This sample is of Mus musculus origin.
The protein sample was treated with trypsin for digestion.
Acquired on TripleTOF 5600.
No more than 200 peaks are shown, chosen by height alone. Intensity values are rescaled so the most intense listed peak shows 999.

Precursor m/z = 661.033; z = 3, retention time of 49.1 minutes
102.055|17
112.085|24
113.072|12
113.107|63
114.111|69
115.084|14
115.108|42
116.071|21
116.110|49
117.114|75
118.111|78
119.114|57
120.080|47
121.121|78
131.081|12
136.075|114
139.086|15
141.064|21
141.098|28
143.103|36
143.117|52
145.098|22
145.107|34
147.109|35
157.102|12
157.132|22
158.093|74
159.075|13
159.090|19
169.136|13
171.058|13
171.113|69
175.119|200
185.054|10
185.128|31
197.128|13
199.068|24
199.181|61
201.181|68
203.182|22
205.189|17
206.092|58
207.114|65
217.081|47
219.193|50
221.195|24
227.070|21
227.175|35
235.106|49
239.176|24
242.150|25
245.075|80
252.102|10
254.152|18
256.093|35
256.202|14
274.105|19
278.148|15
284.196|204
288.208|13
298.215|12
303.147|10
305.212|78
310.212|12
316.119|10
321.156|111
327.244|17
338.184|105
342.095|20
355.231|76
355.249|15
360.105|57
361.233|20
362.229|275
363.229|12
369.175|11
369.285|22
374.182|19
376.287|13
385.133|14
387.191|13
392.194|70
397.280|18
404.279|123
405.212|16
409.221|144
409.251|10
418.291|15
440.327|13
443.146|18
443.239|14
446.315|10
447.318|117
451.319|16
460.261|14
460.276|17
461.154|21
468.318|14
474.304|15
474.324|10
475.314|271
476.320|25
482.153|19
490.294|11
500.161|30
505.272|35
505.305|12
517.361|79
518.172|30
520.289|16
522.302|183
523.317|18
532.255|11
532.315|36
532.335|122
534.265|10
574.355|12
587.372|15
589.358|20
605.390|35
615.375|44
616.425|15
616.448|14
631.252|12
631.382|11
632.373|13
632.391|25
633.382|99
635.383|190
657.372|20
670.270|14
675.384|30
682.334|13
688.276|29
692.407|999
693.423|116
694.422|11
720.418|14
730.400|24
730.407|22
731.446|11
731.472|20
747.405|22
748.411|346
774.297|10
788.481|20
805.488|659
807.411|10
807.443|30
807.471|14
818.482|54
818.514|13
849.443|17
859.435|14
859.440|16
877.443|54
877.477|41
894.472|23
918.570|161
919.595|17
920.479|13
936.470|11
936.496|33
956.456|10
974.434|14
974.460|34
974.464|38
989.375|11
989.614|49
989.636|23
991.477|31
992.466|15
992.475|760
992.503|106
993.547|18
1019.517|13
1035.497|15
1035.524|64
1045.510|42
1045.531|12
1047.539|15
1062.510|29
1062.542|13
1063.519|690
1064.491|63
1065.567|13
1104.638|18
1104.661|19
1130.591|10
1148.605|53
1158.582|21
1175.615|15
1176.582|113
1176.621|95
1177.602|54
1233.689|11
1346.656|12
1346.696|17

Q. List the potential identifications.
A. (+304.21)-GLGTDEDAIIGILAYR
Conf.: 99%

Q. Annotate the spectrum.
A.
102.055 E immonium
112.085 R-NH3 immonium
113.107 tag reporter
114.111 tag reporter
115.108 tag reporter
116.110 tag reporter
117.114 tag reporter
118.111 tag reporter
119.114 tag reporter
121.121 tag reporter
131.081 internal-GT-CO
136.075 Y immonium
141.064 internal-GT-H2O
143.117 internal-LG-CO
157.132 internal-AI-CO
158.093 y1-NH3
159.075 internal-GT
171.113 internal-LG
175.119 y1
185.128 internal-AI
199.068 internal-TD-H2O
199.181 internal-II-CO
207.114 internal-AY-CO
217.081 internal-TD
227.175 internal-II
235.106 internal-AY
245.075 internal-DE
284.196 internal-IIG
305.212 whole tag
321.156 y2-NH3
338.184 y2
355.231 internal-AIIG
360.105 internal-DED
362.229 b1
392.194 y3-NH3
397.280 internal-IIGI
409.221 y3
447.318 a2
475.314 b2
476.320 b2 isotope
505.272 y4-NH3
522.302 y4
532.335 b3
605.390 a4
615.375 b4-H2O
633.382 b4
635.383 y5
675.384 y6-NH3
692.407 y6
720.418 a5
730.400 b5-H2O
748.411 b5
788.481 y7-NH3
805.488 y7
859.440 b6-H2O
877.443 b6
918.570 y8
974.464 b7-H2O
989.614 y9
992.475 b7
1035.524 a8
1045.510 b8-H2O
1063.519 b8
1104.661 y10
1148.605 a9
1158.582 b9-H2O
1176.621 b9
1233.689 y11
1346.696 b11

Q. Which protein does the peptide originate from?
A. Annexin A4 (Anxa4, P97429), residues 29 to 44.

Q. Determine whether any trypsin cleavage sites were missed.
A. Missed cleavages: none.